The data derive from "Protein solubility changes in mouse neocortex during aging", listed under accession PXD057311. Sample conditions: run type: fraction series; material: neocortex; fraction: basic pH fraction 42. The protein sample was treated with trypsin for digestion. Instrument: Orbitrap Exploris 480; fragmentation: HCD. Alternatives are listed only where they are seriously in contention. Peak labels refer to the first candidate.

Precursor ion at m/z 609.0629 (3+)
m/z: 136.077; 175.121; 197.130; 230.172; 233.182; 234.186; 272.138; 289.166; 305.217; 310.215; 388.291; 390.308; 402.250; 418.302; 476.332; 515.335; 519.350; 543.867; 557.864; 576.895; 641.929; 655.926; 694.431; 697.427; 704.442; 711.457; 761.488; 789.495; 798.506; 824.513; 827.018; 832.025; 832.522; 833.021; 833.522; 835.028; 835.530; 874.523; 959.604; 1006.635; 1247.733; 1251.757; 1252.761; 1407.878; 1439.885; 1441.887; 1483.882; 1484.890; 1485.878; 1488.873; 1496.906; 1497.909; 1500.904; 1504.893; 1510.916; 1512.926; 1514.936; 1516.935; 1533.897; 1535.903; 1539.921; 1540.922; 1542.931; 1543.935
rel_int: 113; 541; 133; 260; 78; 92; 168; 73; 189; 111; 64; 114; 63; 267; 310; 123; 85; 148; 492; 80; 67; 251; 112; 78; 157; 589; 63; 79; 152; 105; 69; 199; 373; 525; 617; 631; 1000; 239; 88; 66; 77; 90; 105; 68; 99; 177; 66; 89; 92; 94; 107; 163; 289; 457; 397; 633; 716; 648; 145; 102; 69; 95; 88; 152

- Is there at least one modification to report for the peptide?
  Yes. Reportable: a TMTpro tag on the N-terminus and a TMTpro tag on K3.

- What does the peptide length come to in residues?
  It contains 10 residues.

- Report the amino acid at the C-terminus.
  It is arginine (R).

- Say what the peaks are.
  {"175.121": "y1", "289.166": "y2", "402.250": "y3", "515.335": "y4", "711.457": "y6", "874.523": "y7", "1407.878": "y9", "704.442": "y9++", "418.302": "b1", "519.350": "b2", "476.332": "b3++", "557.864": "b4++", "655.926": "b6++", "272.138": "y2-NH3", "694.431": "y6-NH3", "390.308": "a1", "310.215": "PVL internal", "697.427": "TK(tmtpro)Y internal", "136.077": "Imm-Y", "305.217": "intact tag"}

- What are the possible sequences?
  (tmtpro)-ITK(tmtpro)YPVLINR
Estimated probability: 0.99

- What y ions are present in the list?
  y1, y2, y3, y4, y6, y7 and y9.

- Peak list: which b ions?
  b1, b2, b3, b4 and b6.

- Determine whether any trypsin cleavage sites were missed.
  1, C-terminal to K3.

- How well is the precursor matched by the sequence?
  The calculated m/z equals 609.0567; accordingly, the error equals +10.2 ppm.